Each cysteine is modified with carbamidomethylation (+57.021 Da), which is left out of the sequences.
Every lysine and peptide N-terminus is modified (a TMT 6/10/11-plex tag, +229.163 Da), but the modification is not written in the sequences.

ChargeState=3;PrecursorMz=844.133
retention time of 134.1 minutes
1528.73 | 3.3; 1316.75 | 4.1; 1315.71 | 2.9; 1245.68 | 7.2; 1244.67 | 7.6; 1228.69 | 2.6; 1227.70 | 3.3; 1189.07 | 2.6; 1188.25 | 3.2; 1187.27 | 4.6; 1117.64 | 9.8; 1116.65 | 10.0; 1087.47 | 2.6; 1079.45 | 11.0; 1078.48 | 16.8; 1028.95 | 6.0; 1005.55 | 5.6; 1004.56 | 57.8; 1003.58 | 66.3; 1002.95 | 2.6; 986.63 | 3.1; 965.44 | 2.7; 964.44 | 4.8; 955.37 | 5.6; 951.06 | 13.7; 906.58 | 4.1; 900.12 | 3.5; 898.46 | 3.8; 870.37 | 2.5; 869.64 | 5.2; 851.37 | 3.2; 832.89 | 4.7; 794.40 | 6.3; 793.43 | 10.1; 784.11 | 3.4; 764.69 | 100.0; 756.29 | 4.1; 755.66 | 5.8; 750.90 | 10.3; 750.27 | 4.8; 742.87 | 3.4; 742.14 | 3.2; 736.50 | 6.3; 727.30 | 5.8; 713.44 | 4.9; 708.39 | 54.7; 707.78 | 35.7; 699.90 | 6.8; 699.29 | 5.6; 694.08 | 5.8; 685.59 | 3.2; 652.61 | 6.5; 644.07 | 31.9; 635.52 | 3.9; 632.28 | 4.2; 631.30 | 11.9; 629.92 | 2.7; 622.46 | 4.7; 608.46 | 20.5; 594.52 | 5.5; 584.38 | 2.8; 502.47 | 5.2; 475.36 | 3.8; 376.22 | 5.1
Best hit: QASDYGINHAQLPLGNFVK - very strong, 99%
PTMs: only the fixed ones
Molecular formula: C109[13C]8H182N28[15N]2O32
Theoretical neutral mass: 2529.3746 Da
Intensity explained: 57%
Cleavages seen: 14 of 18
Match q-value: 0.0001
Protein: tRNA methyltransferase 10 homolog A (TRMT10A, Q8TBZ6)
Protein positions: 221-239
Ions assigned:
  376.22 y1
  475.36 y2
  622.46 y3
  736.50 y4
  793.43 y5
  906.58 y6
  1003.58 y7
  1116.65 y8
  1244.67 y9
  1315.71 y10
  784.11 y12²⁺
  631.30 b4
  851.37 b6
  964.44 b7
  1078.48 b8
  608.46 b9²⁺
  644.07 b10²⁺
  707.78 b11²⁺
  764.69 b12²⁺
  986.63 y7-NH3
  1227.70 y9-NH3
  632.28 b4 13C
  965.44 b7 13C
  1079.45 b8 13C
  1228.69 y9-NH3 13C
  1245.68 y9 13C

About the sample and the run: The sample material stems from Homo sapiens. Recorded for this sample: run type: fraction series; strain: Jurkat; material: cells; health: T-cell acute lymphoblastic leukemia cell line; time: 4 hours; tmt channels: vehicle (DMSO) x3, ALV1 1 µM, ALV2 1 µM; fraction: 6. Protease: trypsin. How were the spectra acquired? On Orbitrap Fusion Lumos, using CID. Expect fragment mass errors of up to 0.5 m/z.